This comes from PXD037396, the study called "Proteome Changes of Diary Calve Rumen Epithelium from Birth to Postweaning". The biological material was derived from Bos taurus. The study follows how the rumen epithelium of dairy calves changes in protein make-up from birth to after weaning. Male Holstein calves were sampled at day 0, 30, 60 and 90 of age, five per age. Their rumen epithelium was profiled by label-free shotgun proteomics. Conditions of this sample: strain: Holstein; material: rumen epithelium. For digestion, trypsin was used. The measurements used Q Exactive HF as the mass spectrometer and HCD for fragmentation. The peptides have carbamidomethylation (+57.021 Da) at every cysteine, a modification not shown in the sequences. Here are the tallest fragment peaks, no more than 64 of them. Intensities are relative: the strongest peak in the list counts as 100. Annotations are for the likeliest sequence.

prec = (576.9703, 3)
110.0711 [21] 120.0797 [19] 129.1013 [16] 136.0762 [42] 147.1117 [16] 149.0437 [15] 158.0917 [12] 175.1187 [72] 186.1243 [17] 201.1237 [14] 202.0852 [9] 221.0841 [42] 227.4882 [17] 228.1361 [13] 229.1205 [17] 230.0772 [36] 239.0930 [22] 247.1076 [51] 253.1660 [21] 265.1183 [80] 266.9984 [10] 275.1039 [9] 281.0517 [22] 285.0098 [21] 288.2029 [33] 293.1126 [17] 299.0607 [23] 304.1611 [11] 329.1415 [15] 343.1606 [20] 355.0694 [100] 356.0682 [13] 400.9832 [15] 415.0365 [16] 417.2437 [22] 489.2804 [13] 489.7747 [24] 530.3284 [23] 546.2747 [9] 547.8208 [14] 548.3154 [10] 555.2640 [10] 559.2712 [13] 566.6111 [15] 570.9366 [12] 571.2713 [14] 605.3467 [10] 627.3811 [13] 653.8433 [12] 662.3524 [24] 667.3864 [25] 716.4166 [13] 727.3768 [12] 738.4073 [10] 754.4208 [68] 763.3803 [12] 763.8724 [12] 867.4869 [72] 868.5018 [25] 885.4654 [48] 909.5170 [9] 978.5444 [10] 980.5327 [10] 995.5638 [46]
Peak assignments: 175.1187 [y1 +R] | 304.1611 [y2 +E] | 417.2437 [y3 +L] | 530.3284 [y4 +I] | 667.3864 [y5 +H] | 754.4208 [y6 +S] | 995.5638 [y8 +QL] | 547.8208 [y9(2+) +V] | 662.3524 [y11(2+) +DN] | 293.1126 [b2 +EY] | 158.0917 [y1-NH3] | 978.5444 [y8-NH3] | 489.2804 [y8-H2O(2+)] | 489.7747 [y8-NH3(2+)] | 653.8433 [y11-NH3(2+)] | 275.1039 [b2-H2O] | 265.1183 [a2] | 343.1606 [int LDN] | 110.0711 [imm H] | 136.0762 [imm Y]
Match: EYLDNVQLSHILER
Posterior probability: 0.99
Alternatives: none in contention
PTMs: none; Elemental formula: C76H121N21O25; Mass error: +2.8 ppm; Intensity explained: 38%; Bonds covered: 10 of 13; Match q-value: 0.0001; From protein: ATP binding cassette subfamily D member 3 (ABCD3, A0A3Q1LG95); Observed mass: 1727.889 Da; Residues the ladder does not order: E1-Y2, D4-N5, Q7-L8